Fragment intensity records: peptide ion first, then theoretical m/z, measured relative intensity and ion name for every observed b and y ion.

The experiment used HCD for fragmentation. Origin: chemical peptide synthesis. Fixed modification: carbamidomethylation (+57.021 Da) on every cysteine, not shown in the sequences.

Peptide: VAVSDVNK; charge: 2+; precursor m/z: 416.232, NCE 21
147.113=12.8% y1
171.113=82.5% b2
331.179=11.1% y6++
562.283=50.6% y5
661.352=100.0% y6
732.389=45.6% y7

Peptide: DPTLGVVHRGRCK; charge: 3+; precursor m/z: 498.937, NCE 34
147.113=8.0% y1
213.087=11.2% b2
307.143=0.8% y2
314.135=14.5% b3
407.217=2.8% y6++
427.219=1.5% b4
456.751=7.6% y7++
484.240=0.6% b5
506.285=6.3% y8++
520.266=1.5% y4
534.796=100.0% y9++
591.338=57.8% y10++
641.862=62.6% y11++
682.377=1.8% b7
690.388=3.0% y12++

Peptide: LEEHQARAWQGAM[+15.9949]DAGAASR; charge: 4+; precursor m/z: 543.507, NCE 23
175.119=3.8% y1
202.616=1.3% y4++
231.127=4.1% y5++
243.134=1.3% b2
262.151=5.9% y2
266.646=1.8% y6++
333.188=21.0% y3
397.677=10.3% y8++
404.225=13.0% y4
436.214=4.9% b11+++
459.893=6.4% b12+++
461.247=100.0% y5
508.905=15.7% b13+++
509.235=10.8% b4
532.284=10.0% y6
547.248=42.6% b14+++
561.278=3.4% b9++
570.927=4.2% b15+++
589.934=4.5% b16+++
613.613=1.5% b17+++
625.307=14.3% b10++
647.311=15.4% y7
653.818=17.8% b11++
689.337=50.0% b12++
762.854=9.7% b13++
794.346=5.7% y8
820.368=64.9% b14++
855.886=8.7% b15++
884.397=11.4% b16++

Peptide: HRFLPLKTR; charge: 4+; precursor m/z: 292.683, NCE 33
147.587=10.8% b2++
175.119=47.2% y1
202.634=0.7% y3++
221.121=34.2% b3++
276.167=100.0% y2
277.664=73.1% b4++
294.167=30.7% b2
307.703=2.0% y5++
326.190=16.7% b5++
344.222=0.8% y8+++
382.732=0.6% b6++
404.262=43.9% y3
441.236=34.1% b3
517.346=8.4% y4
554.320=86.5% b4
614.398=3.2% y5

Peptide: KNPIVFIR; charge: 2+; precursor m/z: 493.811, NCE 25
175.119=2.8% y1
243.145=18.8% b2
288.203=0.8% y2
324.216=0.3% y5++
340.198=0.5% b3
372.742=12.2% y6++
429.763=11.0% y7++
435.271=4.9% y3
453.282=1.3% b4
534.340=8.4% y4
552.350=0.9% b5
647.424=3.5% y5
699.419=0.6% b6
744.477=100.0% y6
812.503=1.0% b7
858.520=30.4% y7

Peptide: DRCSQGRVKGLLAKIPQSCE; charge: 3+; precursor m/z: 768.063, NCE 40
148.060=20.2% y1
272.135=10.8% b2
308.091=24.9% y2
395.123=12.0% y3
430.693=5.3% b7++
544.275=5.6% b9++
620.234=21.2% y5
629.328=10.9% b11++
672.371=22.2% y12++
685.870=18.1% b12++
721.388=24.2% b13++
721.905=17.8% y13++
785.436=100.0% b14++
828.467=24.2% y15++
841.978=11.9% b15++
959.448=6.8% b8

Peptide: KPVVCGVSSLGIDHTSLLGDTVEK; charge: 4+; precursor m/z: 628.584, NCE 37
147.113=42.7% y1
276.155=32.2% y2
325.223=18.1% b3
424.292=32.1% b4
476.271=28.7% y4
584.310=21.5% b17+++
584.323=21.5% b5
591.298=22.3% y5
591.307=22.3% y17+++
600.317=17.3% y11++
641.344=100.0% b6
643.337=10.9% y19+++
648.320=59.8% y6
657.830=15.5% y12++
740.412=32.7% b7
742.883=41.8% y14++
761.404=28.6% y7
827.444=17.2% b8
886.457=14.1% y17++
914.476=16.4% b9
961.520=35.5% y9
1062.568=18.4% y10
1199.627=15.3% y11

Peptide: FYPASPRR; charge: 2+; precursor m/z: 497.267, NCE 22
175.119=4.3% y1
311.139=9.1% b2
342.201=100.0% y6++
423.733=5.4% y7++
428.273=2.2% y3
515.305=2.0% y4
586.342=1.4% y5
683.395=24.5% y6
819.415=4.5% b7

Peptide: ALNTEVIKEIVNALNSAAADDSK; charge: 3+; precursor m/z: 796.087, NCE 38
147.113=34.1% y1
185.128=63.0% b2
234.145=81.0% y2
299.171=47.0% b3
349.172=42.7% y3
400.219=13.7% b4
464.199=50.2% y4
529.262=30.8% b5
535.236=88.0% y5
606.273=100.0% y6
628.330=46.7% b6
677.310=62.7% y7
698.396=11.6% b13++
741.414=15.7% b7
764.342=97.4% y8
878.385=98.8% y9
991.469=41.9% y10
998.552=68.7% b9
1062.506=16.2% y11
1111.636=33.6% b10
1176.549=32.1% y12
1210.704=13.2% b11
1275.618=15.1% y13

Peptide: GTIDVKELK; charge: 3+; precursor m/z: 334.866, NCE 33
147.113=99.9% y1
159.076=27.0% b2
260.197=72.1% y2
308.705=49.4% y5++
366.219=22.0% y6++
387.187=8.1% b4
389.239=49.7% y3
422.761=14.6% y7++
517.334=100.0% y4
616.403=39.6% y5
731.430=72.3% y6

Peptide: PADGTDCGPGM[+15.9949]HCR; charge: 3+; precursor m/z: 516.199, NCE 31
169.097=27.5% b2
335.150=23.1% y2
387.163=38.6% y6++
415.673=25.4% y7++
495.689=38.2% y8++
632.237=42.2% y11++
689.750=100.0% y12++
725.269=61.7% y13++
773.318=30.9% y6

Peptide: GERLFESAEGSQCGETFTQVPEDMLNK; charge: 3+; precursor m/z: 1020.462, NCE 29
147.113=11.1% y1
261.156=16.4% y2
374.240=9.6% y3
423.705=7.0% y7++
505.280=10.8% y4
603.325=7.9% b5
620.307=7.7% y5
732.367=14.4% b6
749.350=5.1% y6
819.400=6.4% b7
846.403=100.0% y7
869.870=6.1% b16++
890.437=15.6% b8
945.471=21.2% y8
1019.479=20.7% b9
1076.501=10.8% b10
1163.533=10.2% b11
1164.510=5.5% y21++
1174.577=31.5% y10
1291.591=17.9% b12
1321.646=11.7% y11
1422.693=8.0% y12
1508.643=4.6% b14
1637.686=7.7% b15